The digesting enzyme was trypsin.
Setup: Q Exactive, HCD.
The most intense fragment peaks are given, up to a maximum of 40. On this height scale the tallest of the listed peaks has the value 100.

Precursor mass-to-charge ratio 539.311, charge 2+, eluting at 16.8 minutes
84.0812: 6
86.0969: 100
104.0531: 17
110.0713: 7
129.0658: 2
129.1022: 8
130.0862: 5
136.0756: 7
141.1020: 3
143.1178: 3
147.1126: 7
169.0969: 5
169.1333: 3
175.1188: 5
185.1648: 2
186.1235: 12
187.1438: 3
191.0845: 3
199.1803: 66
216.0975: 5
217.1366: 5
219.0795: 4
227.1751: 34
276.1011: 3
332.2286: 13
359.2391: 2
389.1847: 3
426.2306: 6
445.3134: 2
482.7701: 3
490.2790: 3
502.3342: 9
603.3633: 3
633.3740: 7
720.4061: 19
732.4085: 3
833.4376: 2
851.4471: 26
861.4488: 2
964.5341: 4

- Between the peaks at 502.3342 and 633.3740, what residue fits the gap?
  They sit 131.0398 apart, and that matches methionine (M) (residue mass 131.0405).

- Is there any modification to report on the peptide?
  Yes, specifically carbamidomethylation on K8.

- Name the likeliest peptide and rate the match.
  1) LLMSMGLK(cam)K (prob. 0.90)

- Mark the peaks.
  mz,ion
84.08,imm K-NH3
86.10,imm L/I
104.05,imm M
129.10,y1-H2O
130.09,y1-NH3
147.11,y1
191.08,int MS-CO
199.18,a2
219.08,int MS
227.18,b2
276.10,int SMG
332.23,y2
389.18,int SMGL
426.23,y7²⁺
445.31,y3
482.77,y8²⁺
502.33,y4
633.37,y5
720.41,y6
833.44,y7-H2O
851.45,y7
964.53,y8

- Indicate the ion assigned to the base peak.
  m/z 86.0969: imm L/I, the immonium ion of leucine or isoleucine.

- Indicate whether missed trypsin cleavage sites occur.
  None were missed.

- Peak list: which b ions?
  b2.

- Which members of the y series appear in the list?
  y1, y2, y3, y4, y5, y6, y7 and y8.